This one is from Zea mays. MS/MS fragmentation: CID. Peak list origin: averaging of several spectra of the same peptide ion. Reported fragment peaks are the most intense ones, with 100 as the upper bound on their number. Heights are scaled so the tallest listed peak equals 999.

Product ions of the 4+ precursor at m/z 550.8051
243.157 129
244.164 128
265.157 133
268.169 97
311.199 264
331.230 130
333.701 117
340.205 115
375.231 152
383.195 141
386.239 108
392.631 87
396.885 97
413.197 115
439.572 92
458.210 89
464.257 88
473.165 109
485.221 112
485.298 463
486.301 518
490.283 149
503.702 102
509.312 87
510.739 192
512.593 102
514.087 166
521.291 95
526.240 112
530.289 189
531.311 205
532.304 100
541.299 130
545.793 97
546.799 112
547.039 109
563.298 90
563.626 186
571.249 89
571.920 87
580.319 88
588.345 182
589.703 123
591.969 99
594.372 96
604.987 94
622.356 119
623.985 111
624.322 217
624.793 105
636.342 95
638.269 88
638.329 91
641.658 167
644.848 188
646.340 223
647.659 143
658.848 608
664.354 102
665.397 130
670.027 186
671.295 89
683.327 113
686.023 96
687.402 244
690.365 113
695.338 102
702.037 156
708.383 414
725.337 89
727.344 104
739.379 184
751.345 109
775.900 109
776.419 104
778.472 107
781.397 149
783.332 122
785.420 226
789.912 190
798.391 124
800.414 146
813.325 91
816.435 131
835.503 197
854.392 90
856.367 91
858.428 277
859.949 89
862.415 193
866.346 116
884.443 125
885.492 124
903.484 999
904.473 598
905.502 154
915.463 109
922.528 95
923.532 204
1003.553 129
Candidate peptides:
1. PINRIALGSHQEVYHPGALK [very strong]
Formula: C99H158N30O27
Explained intensity: 30%
Residues the ladder does not order: P1-I5, Q11-E12, L19-K20
Assigned peaks: y3+ = 331.230, y5+ = 485.298, y5++ = 243.157, y6+ = 622.356, y7+ = 785.420, y12++ = 683.327, y14+++ = 512.593, b5+ = 594.372, b6+ = 665.397, b7+ = 778.472, b8+ = 835.503, b9+ = 922.528, b10++ = 530.289, b12++ = 658.848, b12+++ = 439.572, b13++ = 708.383, b14++ = 789.912, b15++ = 858.428, b16+++ = 604.987, b17+++ = 623.985, b18+++ = 647.659, b4-NH3+ = 464.257, b9-NH3+ = 905.502, b10-H2O++ = 521.291, b14-NH3++ = 781.397, b17+++ iso1 = 624.322